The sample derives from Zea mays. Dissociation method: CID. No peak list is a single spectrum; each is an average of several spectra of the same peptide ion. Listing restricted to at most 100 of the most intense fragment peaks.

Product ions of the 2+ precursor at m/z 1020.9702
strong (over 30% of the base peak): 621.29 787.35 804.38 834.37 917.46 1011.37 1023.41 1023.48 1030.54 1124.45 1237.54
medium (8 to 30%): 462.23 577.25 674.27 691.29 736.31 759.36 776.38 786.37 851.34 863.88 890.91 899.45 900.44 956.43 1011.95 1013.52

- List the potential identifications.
  AGSVFDNILIC[+57.0215]DDPDYAR
Confidence in the match: 99%

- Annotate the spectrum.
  {"462.23": "b5", "577.25": "b6", "621.29": "y5", "674.27": "b7-17", "691.29": "b7", "736.31": "y6", "776.38": "a8", "786.37": "b8-18", "787.35": "b8-17", "804.38": "b8", "851.34": "y7", "863.88": "y14^2", "899.45": "b9-18", "900.44": "b9-17", "917.46": "b9", "1011.37": "y8", "1011.95": "parent-18^2", "1013.52": "b10-17", "1030.54": "b10", "1124.45": "y9", "1237.54": "y10"}